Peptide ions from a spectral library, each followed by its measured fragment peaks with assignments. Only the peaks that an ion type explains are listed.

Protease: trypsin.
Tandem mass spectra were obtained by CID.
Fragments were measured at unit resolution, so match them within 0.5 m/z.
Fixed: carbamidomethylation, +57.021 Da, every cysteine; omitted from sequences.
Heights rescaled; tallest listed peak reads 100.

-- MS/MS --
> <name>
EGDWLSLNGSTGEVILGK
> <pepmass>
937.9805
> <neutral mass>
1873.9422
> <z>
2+
m/e	Height	assignment
317.06	29.2	y3
430.13	33.6	y4
529.20	22.0	y5
583.07	26.5	b5-H2O
600.95	59.4	b5
602.11	27.8	b5 M+1
669.98	36.7	b6-H2O
715.21	25.4	y7
801.11	22.7	b7
816.22	26.8	y8
897.10	19.6	b8-H2O
898.24	29.4	b8-NH3
899.19	19.9	b8-NH3 M+1
903.22	26.8	y9
904.33	13.7	y9 M+1
928.81	47.8	parent-H2O^2
954.17	12.6	b9-H2O
960.20	64.2	y10
961.23	40.2	y10 M+1
1057.30	12.6	y11-NH3
1074.26	92.4	y11
1075.29	68.7	y11 M+1
1187.34	31.6	y12
1188.33	17.1	y12 M+1
1274.33	100.0	y13
1275.31	86.9	y13 M+1
1558.32	16.5	b15
1559.14	18.8	b15 M+1
ID confidence: high, 99%

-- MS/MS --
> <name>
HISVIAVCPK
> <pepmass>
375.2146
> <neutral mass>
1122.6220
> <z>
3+
m/e	Height	assignment
147.04	19.7	y1
244.06	13.7	y2
275.61	48.3	b5^2
287.46	53.1	y5^2
311.21	73.4	b6^2
344.34	30.3	y6^2
404.11	19.5	y3
437.09	90.8	b4 or y8^2
503.12	54.0	y4
550.14	50.9	b5
551.19	20.7	b5 M+1
574.18	100.0	y5
575.09	39.1	y5 M+1
ID confidence: fairly high, 95%